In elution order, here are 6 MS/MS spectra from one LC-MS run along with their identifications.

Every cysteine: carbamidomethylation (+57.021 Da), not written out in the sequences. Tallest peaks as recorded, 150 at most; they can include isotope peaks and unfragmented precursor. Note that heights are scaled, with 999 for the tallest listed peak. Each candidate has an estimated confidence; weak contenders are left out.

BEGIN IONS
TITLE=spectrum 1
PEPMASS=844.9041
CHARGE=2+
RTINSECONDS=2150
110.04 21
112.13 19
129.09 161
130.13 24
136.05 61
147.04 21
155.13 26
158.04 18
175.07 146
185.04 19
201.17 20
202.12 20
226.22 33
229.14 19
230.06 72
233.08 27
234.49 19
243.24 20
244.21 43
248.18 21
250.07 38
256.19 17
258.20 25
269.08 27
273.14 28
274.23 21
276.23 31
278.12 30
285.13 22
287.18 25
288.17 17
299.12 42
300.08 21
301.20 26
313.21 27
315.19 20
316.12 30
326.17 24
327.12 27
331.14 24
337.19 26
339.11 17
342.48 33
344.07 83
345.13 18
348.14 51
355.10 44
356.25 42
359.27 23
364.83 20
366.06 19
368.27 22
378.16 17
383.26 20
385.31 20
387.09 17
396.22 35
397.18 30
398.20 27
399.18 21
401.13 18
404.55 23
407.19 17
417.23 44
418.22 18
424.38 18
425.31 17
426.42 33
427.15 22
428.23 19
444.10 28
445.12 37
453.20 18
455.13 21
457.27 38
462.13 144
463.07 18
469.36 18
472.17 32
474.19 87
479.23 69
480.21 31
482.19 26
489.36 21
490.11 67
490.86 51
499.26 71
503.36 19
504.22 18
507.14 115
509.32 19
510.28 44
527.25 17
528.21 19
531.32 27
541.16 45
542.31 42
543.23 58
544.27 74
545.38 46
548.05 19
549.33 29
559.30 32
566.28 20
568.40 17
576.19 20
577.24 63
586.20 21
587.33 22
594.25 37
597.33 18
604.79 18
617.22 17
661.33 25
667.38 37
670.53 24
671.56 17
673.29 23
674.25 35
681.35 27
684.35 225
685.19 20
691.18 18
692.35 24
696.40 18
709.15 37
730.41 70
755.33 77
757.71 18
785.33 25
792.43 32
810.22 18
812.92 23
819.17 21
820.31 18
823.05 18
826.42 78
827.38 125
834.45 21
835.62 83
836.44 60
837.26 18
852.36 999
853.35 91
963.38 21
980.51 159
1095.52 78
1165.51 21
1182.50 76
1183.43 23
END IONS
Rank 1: GGDNYSDKPAPLGGGGAR
Confidence: 99%
Close rivals: none close
Modifications: none; Share of listed intensity explained: 44%; Observed mass: 1687.794 Da; Residues the ladder does not order: G1-D3, G14-A17
Peak labels:
- 175.07: y1
- 417.23: y5
- 474.19: y6
- 587.33: y7
- 684.35: y8
- 755.33: y9
- 852.36: y10
- 980.51: y11
- 1095.52: y12
- 1182.50: y13
- 230.06: b3
- 344.07: b4
- 507.14: b5
- 594.25: b6
- 709.15: b7
- 285.13: y3-H2O
- 1165.51: y13-NH3
- 327.12: b4-NH3
- 490.11: b5-NH3
- 576.19: b6-H2O
- 577.24: b6-NH3
- 316.12: a4
- 479.23: a5
- 835.62: parent-H2O(2+)
- 136.05: Y immonium
- 685.19: y8 M+1
- 853.35: y10 M+1
- 1183.43: y13 M+1

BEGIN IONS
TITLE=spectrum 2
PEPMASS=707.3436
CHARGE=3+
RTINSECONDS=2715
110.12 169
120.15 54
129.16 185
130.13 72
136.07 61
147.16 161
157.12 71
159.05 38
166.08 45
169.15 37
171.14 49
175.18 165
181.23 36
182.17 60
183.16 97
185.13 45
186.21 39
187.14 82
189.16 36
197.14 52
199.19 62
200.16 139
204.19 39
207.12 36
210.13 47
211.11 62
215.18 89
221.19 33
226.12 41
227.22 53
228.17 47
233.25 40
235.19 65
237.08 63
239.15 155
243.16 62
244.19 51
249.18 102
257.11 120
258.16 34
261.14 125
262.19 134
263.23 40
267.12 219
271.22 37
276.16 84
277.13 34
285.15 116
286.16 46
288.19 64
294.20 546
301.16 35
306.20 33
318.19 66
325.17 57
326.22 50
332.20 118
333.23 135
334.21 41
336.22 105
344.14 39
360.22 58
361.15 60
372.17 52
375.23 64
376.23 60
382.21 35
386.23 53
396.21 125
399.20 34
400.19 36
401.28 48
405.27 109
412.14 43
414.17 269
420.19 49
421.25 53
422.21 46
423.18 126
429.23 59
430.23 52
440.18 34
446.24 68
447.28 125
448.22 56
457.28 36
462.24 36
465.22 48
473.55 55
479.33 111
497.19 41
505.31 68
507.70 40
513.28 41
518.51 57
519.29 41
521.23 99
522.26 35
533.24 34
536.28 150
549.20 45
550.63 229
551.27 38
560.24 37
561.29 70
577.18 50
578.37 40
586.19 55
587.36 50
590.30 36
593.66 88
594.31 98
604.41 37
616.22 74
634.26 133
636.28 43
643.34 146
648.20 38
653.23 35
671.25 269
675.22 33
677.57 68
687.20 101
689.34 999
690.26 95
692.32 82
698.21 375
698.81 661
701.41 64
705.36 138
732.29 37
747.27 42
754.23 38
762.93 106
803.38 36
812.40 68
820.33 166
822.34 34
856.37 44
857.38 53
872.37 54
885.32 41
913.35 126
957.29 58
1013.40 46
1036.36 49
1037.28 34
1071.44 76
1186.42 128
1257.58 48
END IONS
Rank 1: RNESEAPEPTHFEVHVGGK
Confidence: 99%
Close rivals: none close
Modifications: none; Share of listed intensity explained: 25%; Observed mass: 2119.009 Da; Residues the ladder does not order: R1-N2, S4-E5, P7-E8, P9-F12
Peak labels:
- 147.16: y1
- 204.19: y2
- 261.14: y3
- 360.22: y4
- 249.18: y5(2+)
- 271.22: b2
- 400.19: b3
- 616.22: b5
- 687.20: b6
- 913.35: b8
- 698.81: b12(2+)
- 762.93: b13(2+)
- 187.14: y2-NH3
- 479.33: y5-H2O
- 689.34: b12-H2O(2+)
- 129.16: a1 or y1-H2O
- 110.12: H immonium
- 120.15: F immonium

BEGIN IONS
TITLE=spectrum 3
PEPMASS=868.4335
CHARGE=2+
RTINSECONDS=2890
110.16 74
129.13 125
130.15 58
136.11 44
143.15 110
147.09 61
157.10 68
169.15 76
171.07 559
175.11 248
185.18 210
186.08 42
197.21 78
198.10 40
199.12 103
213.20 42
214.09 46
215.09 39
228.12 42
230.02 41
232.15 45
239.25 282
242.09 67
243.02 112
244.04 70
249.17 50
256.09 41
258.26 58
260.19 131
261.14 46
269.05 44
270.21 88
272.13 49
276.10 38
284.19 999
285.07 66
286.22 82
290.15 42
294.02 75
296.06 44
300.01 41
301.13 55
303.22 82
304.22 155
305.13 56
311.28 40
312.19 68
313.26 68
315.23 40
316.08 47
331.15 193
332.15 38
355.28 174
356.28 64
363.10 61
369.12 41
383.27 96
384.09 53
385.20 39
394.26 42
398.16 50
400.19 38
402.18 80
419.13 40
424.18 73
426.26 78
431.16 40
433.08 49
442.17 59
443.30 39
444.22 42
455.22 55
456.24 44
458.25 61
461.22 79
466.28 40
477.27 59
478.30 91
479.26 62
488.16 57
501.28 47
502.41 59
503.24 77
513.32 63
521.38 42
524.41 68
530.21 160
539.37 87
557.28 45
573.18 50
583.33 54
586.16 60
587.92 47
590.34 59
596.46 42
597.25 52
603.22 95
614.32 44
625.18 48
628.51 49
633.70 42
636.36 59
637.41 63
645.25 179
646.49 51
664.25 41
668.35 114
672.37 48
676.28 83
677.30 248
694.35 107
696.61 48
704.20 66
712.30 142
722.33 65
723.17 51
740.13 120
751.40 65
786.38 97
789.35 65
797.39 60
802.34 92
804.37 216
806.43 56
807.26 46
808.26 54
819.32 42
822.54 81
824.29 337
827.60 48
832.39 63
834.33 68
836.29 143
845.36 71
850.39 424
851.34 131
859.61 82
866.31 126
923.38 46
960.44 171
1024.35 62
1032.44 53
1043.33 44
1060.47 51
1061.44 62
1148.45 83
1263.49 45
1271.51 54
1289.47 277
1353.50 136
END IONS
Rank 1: VALVPTMGNLHDGHM[+15.9949]K
Confidence: 99%
Close rivals: none close
Modifications: oxidation on M15; Share of listed intensity explained: 28%; Observed mass: 1734.852 Da; Residues the ladder does not order: V1-A2, P5-M7, G8-L10
Peak labels:
- 147.09: y1
- 294.02: y2
- 431.16: y3
- 488.16: y4
- 603.22: y5
- 740.13: y6
- 1024.35: y9
- 1353.50: y12
- 677.30: y12(2+)
- 171.07: b2
- 284.19: b3
- 383.27: b4
- 712.30: b7
- 276.10: y2-H2O
- 586.16: y5-NH3
- 836.29: y7-NH3
- 668.35: y12-H2O(2+)
- 694.35: b7-H2O
- 751.40: b8-H2O
- 866.31: b9-NH3
- 143.15: a2
- 256.09: a3
- 355.28: a4
- 859.61: parent-H2O(2+)

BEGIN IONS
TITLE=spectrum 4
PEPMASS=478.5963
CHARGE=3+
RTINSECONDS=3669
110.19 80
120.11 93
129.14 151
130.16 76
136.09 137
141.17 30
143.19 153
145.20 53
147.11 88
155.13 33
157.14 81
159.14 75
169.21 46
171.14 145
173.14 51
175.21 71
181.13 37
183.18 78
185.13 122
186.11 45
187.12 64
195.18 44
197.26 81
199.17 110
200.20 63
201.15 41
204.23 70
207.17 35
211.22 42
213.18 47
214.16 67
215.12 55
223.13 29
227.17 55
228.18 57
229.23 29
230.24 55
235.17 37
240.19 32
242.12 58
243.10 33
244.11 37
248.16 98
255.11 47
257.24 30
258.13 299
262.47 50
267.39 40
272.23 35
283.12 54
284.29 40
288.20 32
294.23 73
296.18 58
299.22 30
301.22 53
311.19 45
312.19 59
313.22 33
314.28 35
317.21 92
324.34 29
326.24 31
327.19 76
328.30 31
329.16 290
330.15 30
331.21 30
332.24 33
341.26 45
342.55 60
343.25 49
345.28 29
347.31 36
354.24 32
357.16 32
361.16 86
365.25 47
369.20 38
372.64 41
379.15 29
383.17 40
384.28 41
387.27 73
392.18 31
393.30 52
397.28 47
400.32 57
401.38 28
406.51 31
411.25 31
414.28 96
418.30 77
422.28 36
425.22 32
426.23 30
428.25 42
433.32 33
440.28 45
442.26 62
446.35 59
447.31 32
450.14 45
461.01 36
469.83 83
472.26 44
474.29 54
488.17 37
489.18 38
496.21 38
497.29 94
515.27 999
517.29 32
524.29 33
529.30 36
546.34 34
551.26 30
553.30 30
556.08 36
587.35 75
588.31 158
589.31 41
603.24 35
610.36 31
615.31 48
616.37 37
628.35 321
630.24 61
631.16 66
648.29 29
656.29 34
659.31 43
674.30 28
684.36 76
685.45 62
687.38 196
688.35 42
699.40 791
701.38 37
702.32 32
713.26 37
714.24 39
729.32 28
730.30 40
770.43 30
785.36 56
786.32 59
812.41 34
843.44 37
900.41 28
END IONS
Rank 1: YGNGAAGGVVNIITK
Confidence: 99%
Close rivals: none close
Modifications: none; Share of listed intensity explained: 11%; Observed mass: 1432.767 Da; Residues the ladder does not order: Y1-G4, A5-G7
Peak labels:
- 147.11: y1
- 248.16: y2
- 361.16: y3
- 474.29: y4
- 588.31: y5
- 687.38: y6
- 843.44: y8
- 392.18: b4
- 648.29: b8
- 129.14: y1-H2O
- 136.09: Y immonium
- 589.31: y5 M+1
- 688.35: y6 M+1

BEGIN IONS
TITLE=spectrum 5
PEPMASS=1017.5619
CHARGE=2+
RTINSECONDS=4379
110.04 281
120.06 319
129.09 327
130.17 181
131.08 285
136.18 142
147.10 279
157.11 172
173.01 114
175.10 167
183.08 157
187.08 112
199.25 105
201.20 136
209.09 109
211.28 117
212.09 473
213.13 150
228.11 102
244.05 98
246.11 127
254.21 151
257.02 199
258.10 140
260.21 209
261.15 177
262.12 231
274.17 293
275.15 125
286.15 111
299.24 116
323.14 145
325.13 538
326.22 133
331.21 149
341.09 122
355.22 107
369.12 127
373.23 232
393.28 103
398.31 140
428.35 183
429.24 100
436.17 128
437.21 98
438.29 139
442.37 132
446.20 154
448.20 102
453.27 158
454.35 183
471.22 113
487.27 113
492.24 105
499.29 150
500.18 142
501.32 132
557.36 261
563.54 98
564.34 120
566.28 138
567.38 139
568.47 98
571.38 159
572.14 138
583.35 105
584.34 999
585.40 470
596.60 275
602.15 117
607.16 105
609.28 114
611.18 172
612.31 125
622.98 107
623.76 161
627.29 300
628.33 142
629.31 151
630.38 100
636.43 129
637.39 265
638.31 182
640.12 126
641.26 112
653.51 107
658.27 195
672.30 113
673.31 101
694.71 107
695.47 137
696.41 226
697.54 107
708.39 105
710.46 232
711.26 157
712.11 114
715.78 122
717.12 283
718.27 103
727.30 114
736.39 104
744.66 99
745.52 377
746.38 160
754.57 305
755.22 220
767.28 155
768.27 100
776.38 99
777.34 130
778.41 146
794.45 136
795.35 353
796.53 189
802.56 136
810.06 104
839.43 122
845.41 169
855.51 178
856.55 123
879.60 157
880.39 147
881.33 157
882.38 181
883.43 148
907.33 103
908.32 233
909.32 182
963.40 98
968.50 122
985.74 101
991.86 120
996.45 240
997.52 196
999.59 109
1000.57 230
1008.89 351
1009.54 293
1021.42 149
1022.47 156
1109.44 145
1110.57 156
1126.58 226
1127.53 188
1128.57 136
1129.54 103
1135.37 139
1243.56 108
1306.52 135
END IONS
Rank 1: QPFSNTHLINGIQPNLLK
Confidence: 90%
Close rivals: none close
Modifications: none; Share of listed intensity explained: 19%; Observed mass: 2033.109 Da; Residues the ladder does not order: Q1-Q13, N15-L16
Peak labels:
- 147.10: y1
- 260.21: y2
- 487.27: y4
- 584.34: y5
- 129.09: y1-H2O
- 209.09: b2-NH3
- 658.27: b6-NH3
- 795.35: b7-NH3
- 907.33: b8-H2O
- 908.32: b8-NH3
- 355.22: y3-H2O or b3-H2O
- 373.23: y3 or b3
- 1008.89: parent-H2O(2+)
- 110.04: H immonium
- 120.06: F immonium
- 585.40: y5 M+1
- 796.53: b7-NH3 M+1

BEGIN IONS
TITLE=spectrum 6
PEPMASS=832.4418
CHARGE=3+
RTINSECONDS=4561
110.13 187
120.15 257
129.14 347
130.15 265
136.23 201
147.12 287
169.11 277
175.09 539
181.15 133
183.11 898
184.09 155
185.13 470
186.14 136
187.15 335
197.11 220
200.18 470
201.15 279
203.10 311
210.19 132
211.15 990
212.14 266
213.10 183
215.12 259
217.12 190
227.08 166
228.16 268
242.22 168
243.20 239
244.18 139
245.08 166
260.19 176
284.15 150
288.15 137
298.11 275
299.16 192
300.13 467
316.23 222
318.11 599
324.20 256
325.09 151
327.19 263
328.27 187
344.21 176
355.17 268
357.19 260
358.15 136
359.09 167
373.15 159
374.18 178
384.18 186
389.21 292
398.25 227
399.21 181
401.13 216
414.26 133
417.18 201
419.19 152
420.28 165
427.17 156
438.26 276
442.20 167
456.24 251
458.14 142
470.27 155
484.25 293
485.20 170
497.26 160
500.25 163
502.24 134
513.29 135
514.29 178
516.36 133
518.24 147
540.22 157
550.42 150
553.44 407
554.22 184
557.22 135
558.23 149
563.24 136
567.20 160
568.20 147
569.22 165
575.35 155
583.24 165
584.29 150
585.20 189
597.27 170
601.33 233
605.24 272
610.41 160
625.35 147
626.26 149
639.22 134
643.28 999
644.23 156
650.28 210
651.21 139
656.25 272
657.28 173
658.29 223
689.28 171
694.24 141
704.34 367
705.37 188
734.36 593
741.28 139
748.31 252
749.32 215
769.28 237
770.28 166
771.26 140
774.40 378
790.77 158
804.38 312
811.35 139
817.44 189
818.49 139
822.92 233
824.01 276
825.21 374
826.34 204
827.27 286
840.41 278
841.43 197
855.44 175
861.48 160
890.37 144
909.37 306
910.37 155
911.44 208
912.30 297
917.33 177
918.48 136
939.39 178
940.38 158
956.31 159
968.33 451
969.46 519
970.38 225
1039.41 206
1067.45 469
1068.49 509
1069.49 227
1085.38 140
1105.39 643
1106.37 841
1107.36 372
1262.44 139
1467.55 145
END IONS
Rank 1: TGAFHAAIAAGVPIIPVCVSNTSNK
Confidence: 99%
Close rivals: none close
Modifications: only the fixed ones; Share of listed intensity explained: 15%; Observed mass: 2494.304 Da; Residues the ladder does not order: T1-A6, P13-I15, P16-V17, C18-V19, N21-N24
Peak labels:
- 147.12: y1
- 563.24: y5
- 650.28: y6
- 909.37: y8
- 1105.39: y10
- 553.44: y10(2+)
- 585.20: b6
- 656.25: b7
- 769.28: b8
- 840.41: b9
- 911.44: b10
- 456.24: b10(2+)
- 968.33: b11
- 1067.45: b12
- 129.14: y1-H2O
- 359.09: b4-H2O
- 567.20: b6-H2O
- 110.13: H immonium
- 120.15: F immonium
- 910.37: y8 M+1

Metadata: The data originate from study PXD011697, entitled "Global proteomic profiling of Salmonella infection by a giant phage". The sample originates from Salmonella phage SPN3US. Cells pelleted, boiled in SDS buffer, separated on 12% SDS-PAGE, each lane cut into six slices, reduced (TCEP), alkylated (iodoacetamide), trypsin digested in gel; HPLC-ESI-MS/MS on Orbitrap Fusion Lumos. Recorded for this sample: material: cells; medium: M9CA medium with glucose. The digestion used trypsin. Instrument = Orbitrap Fusion Lumos. Fragments were measured at unit resolution, so match them within 0.5 m/z.